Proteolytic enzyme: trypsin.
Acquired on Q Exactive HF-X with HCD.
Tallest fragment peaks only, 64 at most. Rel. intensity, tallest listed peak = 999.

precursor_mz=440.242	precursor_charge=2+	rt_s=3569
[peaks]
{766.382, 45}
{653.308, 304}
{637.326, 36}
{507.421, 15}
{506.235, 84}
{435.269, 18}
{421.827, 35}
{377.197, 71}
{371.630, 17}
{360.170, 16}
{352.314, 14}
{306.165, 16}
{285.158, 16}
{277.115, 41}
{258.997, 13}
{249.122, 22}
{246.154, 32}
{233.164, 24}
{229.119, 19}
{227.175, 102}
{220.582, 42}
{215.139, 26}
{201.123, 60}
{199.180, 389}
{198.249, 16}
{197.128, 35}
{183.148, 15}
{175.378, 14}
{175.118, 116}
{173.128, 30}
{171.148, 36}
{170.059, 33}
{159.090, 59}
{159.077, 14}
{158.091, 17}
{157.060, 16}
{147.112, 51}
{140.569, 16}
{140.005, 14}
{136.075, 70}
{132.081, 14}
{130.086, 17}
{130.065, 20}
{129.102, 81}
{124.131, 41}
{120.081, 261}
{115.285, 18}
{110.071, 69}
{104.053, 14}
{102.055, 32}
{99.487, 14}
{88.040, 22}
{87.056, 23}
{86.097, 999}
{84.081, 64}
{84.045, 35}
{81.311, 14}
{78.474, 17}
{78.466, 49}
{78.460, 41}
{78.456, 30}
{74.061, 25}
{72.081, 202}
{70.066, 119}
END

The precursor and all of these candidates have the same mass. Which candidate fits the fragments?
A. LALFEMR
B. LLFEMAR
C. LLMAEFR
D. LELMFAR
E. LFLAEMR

B fits best. The b and y ion matches total 3 for A, 7 for B, 4 for C, 3 for D and 4 for E.

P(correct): 0.99
Matched peaks: 175.118 y1, 246.154 y2, 377.197 y3, 506.235 y4, 653.308 y5, 766.382 y6, 227.175 b2, 158.091 y1-NH3, 360.170 y3-NH3, 199.180 a2, 249.122 int FE-CO, 277.115 int FE, 84.045 immonium E-H2O, 86.097 immonium L/I, 102.055 immonium E, 104.053 immonium M, 120.081 immonium F